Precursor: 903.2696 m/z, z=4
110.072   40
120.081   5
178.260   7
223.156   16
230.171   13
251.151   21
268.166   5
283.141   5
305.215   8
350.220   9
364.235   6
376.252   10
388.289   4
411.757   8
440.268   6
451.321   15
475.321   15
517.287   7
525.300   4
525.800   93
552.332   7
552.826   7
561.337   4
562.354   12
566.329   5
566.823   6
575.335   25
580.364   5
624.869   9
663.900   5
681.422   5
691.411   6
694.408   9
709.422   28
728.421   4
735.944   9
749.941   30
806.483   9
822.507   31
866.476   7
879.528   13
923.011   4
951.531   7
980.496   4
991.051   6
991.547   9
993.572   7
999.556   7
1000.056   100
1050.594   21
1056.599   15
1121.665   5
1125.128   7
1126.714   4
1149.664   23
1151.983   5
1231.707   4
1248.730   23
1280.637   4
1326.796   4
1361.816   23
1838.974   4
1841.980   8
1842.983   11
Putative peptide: (+304.21)-AVSFIGNGVVIHLPGLFEEAEK(+304.21)NEK(+304.21) [very strong]
PTMs: a TMTpro tag on the N-terminus, a TMTpro tag on K22 and a TMTpro tag on K25; Molecular formula: C147[13C]21H268N34[15N]6O46; Precursor error: +2.9 ppm; Protein's organism: Mus musculus
Peak annotations: immonium H at 110.072, immonium F at 120.081, int. IH-CO at 223.156, int. IH at 251.151, int. LPG at 268.166, tag ion at 305.215, int. VIH at 350.220, int. IHL at 364.235, b1 at 376.252, y1 at 451.321, b2 at 475.321, b3 at 562.354, y2 at 580.364, y6²⁺ at 663.900, a4 at 681.422, b4-H2O at 691.411, y3 at 694.408, b4 at 709.422, y7²⁺ at 728.421, b12²⁺ at 749.941, b13²⁺ at 806.483, b5 at 822.507, y9²⁺ at 866.476, b6 at 879.528, y10²⁺ at 923.011, y11²⁺ at 951.531, y12-H2O²⁺ at 991.051, y12-NH3²⁺ at 991.547, b7 at 993.572, y12²⁺ at 1000.056, b8 at 1050.594, y13²⁺ at 1056.599, a9 at 1121.665, y14²⁺ at 1125.128, y4 at 1126.714, b9 at 1149.664, b10-NH3 at 1231.707, b10 at 1248.730, y6 at 1326.796, b11 at 1361.816

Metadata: Taxon: Mus musculus. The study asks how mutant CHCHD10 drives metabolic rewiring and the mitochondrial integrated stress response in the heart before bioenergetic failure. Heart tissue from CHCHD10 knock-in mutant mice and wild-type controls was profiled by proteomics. Sample details: material: heart. Digest: trypsin. Fragmentation by HCD; spectra measured on Orbitrap Fusion Lumos.